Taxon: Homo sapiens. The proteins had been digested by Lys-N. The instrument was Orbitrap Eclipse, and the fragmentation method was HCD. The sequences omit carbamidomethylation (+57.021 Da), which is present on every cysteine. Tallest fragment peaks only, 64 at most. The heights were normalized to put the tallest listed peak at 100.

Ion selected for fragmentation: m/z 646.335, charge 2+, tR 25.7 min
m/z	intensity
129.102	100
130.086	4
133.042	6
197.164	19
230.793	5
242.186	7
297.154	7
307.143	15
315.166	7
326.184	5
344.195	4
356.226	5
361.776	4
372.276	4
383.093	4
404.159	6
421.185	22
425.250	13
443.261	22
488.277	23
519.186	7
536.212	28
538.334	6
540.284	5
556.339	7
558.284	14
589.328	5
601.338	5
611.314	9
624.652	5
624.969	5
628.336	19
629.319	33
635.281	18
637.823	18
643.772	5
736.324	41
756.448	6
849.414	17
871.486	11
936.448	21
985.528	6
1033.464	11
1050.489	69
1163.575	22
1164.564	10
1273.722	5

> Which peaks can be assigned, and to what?
307.143 is y2 +CK, 421.185 is y3 +N, 536.212 is y4 +D, 635.281 is y5 +V, 736.324 is y6 +T, 849.414 is y7 +I, 936.448 is y8 +S, 1050.489 is y9 +N, 1163.575 is y10 +I, 242.186 is b2 +KI, 356.226 is b3 +N, 443.261 is b4 +S, 556.339 is b5 +I, 871.486 is b8 +TVD, 985.528 is b9 +N, 129.102 is y1-H2O, 130.086 is y1-NH3, 404.159 is y3-NH3, 519.186 is y4-NH3, 1033.464 is y9-NH3, 425.250 is b4-H2O, 538.334 is b5-H2O, 637.823 is precursor-NH3++, 297.154 is internal INS-H2O, 315.166 is internal INS, 133.042 is immonium C(cam)

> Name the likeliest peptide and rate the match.
KINSITVDNCK
Certainty: very strong, 99%
Alternative assignments: n/a

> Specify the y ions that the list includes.
y2, y3, y4, y5, y6, y7, y8, y9 and y10.